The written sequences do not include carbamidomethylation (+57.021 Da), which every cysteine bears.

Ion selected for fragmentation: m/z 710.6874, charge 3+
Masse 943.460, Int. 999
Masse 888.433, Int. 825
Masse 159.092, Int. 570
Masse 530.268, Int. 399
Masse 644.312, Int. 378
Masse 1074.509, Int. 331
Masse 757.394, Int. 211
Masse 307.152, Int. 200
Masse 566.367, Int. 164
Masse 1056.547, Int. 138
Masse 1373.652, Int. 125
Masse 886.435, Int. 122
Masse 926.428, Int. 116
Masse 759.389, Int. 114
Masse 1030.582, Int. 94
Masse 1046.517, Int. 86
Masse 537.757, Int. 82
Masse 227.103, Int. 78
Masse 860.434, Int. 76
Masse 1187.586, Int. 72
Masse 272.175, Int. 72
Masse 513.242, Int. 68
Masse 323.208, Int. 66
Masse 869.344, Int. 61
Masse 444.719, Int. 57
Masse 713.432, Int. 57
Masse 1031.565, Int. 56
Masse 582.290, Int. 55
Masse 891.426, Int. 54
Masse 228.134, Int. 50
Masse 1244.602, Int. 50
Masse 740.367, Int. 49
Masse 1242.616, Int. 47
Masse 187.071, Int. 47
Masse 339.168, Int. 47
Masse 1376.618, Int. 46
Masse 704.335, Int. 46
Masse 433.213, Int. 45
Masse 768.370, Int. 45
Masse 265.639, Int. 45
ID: unassigned
Precursor neutral mass: 2129.040 Da

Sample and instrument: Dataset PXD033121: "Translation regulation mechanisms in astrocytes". The analysed material came from Mus musculus. Digest: trypsin. Run on Q Exactive HF, fragmented with HCD.